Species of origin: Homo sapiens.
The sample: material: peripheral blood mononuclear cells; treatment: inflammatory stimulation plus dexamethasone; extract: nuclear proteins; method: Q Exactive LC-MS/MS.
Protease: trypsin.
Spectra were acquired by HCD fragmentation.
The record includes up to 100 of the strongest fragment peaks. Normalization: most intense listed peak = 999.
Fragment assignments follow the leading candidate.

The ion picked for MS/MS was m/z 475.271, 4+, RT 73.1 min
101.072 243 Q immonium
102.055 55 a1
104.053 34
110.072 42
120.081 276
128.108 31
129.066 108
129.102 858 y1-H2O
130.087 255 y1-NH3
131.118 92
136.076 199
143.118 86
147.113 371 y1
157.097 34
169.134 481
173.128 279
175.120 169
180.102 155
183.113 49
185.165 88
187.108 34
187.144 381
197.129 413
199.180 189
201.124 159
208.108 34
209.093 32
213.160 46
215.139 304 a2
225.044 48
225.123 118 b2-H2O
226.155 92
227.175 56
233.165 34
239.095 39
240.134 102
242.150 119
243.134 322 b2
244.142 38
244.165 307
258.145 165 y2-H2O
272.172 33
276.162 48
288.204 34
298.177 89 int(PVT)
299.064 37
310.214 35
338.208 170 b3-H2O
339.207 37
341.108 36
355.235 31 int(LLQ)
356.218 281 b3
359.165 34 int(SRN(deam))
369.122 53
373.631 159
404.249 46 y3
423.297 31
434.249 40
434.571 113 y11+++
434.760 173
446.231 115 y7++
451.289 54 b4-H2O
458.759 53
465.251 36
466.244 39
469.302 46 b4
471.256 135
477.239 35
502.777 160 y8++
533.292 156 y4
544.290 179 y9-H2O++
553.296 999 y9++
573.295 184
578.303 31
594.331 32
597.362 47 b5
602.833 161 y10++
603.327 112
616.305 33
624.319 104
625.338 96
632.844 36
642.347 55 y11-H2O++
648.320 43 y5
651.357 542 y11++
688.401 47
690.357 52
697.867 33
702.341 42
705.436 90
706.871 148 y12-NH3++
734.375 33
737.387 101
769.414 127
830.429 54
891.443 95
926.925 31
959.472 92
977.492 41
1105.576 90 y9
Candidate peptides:
1. ELLLQPVTISRN(deam)EKEK - 99%
Modifications: deamidation on N12; Protein match: Actin-related protein 2/3 complex subunit 4 (ARPC4, P59998); Protein positions: 45-60; Protein's organism: Homo sapiens; Measured neutral mass: 1897.055 Da; Order not shown by the fragments: E1-L2, S10-R11, K14-E15